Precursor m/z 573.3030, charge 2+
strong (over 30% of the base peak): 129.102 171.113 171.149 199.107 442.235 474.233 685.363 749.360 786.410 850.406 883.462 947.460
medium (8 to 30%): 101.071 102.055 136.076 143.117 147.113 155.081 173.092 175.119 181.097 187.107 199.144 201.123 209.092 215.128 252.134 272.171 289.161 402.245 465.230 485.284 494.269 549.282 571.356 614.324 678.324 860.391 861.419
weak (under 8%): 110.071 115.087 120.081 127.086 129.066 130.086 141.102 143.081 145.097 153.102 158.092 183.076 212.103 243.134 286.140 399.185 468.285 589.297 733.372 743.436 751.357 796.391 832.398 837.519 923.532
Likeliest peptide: VVPTAEM[+15.9949]LNR
Assignment confidence: 0.99
Competing matches: none close
Mass error: +0.4 ppm
Backbone bonds with an ion: 8 of 9
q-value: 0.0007
Source protein: Plasma membrane ATPase (D9Q98_007739, A0A9D4THE2)
Location: 1031-1040
Species: Chlorella vulgaris
Observed mass: 1144.591 Da
Marked peaks: 175.119 -> y1; 289.161 -> y2; 402.245 -> y3; 549.282 -> y4; 678.324 -> y5; 749.360 -> y6; 850.406 -> y7; 947.460 -> y8; 474.233 -> y8(2+); 199.144 -> b2; 468.285 -> b5; 158.092 -> y1-NH3; 485.284 -> y4-CH4SO; 614.324 -> y5-CH4SO; 685.363 -> y6-CH4SO; 786.410 -> y7-CH4SO; 832.398 -> y7-H2O; 883.462 -> y8-CH4SO; 442.235 -> y8-CH4SO(2+); 465.230 -> y8-H2O(2+); 171.149 -> a2; 145.097 -> int(TA-CO); 155.081 -> int(TA-H2O); 171.113 -> int(PT-CO); 173.092 -> int(TA); 181.097 -> int(PT-H2O); 199.107 -> int(PT); 399.185 -> int(PTAE); 102.055 -> E immonium

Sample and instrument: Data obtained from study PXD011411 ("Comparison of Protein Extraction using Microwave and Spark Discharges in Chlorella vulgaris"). The sample material stems from Chlorella vulgaris. The sample: material: whole cells; treatment: spark discharge; extract: pellet; time: directly processed. Protease used: trypsin. Run on Q Exactive, fragmented with HCD.